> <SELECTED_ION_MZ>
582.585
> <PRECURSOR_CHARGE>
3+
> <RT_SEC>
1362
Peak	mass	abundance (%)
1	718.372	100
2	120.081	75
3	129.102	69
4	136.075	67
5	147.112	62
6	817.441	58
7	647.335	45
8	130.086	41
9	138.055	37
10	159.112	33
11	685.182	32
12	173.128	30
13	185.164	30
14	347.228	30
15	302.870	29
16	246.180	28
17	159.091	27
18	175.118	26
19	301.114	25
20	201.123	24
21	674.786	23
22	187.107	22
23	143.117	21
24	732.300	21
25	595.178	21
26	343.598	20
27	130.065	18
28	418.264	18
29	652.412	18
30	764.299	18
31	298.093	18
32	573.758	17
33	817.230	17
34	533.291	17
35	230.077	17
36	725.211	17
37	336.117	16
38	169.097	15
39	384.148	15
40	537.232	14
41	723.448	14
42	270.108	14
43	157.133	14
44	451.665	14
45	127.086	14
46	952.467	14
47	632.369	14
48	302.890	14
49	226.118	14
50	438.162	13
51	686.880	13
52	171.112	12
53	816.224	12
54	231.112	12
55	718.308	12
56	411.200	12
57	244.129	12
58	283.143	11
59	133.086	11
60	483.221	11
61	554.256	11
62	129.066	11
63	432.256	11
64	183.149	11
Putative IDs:
#1 VSGVEC(cam)MIVANDATVK plus an iron(III) ion in place of three protons (+52.911 Da), site not determined: very likely
Taxon: Mus musculus | Neutral mass: 1744.733 Da
Matched peaks: 718.372 y7, 129.102 y1-H2O, 147.112 y1, 817.441 y8, 647.335 y6, 130.086 y1-NH3, 159.112 a2, 685.182 b6, 347.228 y3, 246.180 y2, 301.114 internal AND, 201.123 y4-NH3^2, 187.107 b2, 418.264 y4, 533.291 y5, 169.097 b2-H2O, 226.118 b3-H2O, 816.224 b7, 244.129 b3

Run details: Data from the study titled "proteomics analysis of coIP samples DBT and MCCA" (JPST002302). Sample: Mus musculus. Conditions of this sample: treatment: anti-MCCA antibody pull-down. Digestion: trypsin. The instrument in this experiment was Q Exactive; ions were fragmented by HCD.